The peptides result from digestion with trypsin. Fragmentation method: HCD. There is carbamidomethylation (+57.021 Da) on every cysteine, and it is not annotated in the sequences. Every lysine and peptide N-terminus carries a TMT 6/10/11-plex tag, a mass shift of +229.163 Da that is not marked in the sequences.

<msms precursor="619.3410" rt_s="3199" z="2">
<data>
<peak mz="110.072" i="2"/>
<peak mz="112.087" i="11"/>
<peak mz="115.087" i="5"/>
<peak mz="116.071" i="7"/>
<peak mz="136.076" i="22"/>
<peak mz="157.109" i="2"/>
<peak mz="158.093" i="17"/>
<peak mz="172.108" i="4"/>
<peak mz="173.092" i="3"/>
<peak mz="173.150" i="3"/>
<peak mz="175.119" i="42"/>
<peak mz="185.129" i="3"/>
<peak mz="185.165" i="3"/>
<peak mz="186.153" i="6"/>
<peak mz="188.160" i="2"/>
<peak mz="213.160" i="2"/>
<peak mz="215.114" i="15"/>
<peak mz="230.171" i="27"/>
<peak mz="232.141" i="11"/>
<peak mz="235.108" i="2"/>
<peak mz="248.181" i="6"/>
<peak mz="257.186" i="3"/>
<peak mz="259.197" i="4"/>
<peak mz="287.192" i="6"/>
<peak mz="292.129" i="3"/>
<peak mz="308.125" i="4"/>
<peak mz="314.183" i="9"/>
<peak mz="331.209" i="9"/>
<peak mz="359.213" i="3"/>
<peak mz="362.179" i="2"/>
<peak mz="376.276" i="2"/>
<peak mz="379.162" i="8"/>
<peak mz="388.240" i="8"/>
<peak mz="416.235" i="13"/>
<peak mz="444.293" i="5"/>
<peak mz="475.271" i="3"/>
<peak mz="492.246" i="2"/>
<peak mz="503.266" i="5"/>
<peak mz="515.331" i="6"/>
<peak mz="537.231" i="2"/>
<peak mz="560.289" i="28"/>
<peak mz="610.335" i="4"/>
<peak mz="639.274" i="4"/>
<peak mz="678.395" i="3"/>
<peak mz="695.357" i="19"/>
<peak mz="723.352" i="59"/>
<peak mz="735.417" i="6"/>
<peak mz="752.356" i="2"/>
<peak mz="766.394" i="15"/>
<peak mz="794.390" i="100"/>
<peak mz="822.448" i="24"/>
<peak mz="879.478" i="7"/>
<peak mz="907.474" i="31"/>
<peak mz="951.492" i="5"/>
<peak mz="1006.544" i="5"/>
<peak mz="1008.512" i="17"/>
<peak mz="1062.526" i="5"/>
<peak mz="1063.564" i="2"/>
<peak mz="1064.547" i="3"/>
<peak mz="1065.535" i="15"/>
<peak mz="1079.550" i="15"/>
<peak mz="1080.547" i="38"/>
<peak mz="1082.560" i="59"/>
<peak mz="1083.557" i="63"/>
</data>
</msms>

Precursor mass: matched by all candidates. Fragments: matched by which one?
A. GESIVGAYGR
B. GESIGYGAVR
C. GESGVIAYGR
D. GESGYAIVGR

D; GESGYAIVGR. b and y ions matched: 10 for A, 8 for B, 12 for C and 18 for D.

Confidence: high
Interpreted peaks:
m/z 112.09: imm. R-NH3
m/z 136.08: imm. Y
m/z 157.11: y1-H2O
m/z 158.09: y1-NH3
m/z 175.12: y1
m/z 185.13: AI internal
m/z 185.17: IV-CO internal
m/z 213.16: IV internal
m/z 215.11: y2-NH3
m/z 230.17: intact tag
m/z 232.14: y2
m/z 235.11: YA internal
m/z 259.20: a1
m/z 287.19: b1
m/z 292.13: GYA internal
m/z 308.13: SGY internal
m/z 314.18: y3-NH3
m/z 331.21: y3
m/z 379.16: SGYA internal
m/z 388.24: a2
m/z 416.24: b2
m/z 444.29: y4
m/z 475.27: a3
m/z 503.27: b3
m/z 515.33: y5
m/z 560.29: b4
m/z 610.34: p-H2O++
m/z 678.40: y6
m/z 695.36: a5
m/z 723.35: b5
m/z 735.42: y7
m/z 766.39: a6
m/z 794.39: b6
m/z 822.45: y8
m/z 879.48: a7
m/z 907.47: b7
m/z 951.49: y9
m/z 1006.54: b8
m/z 1063.56: b9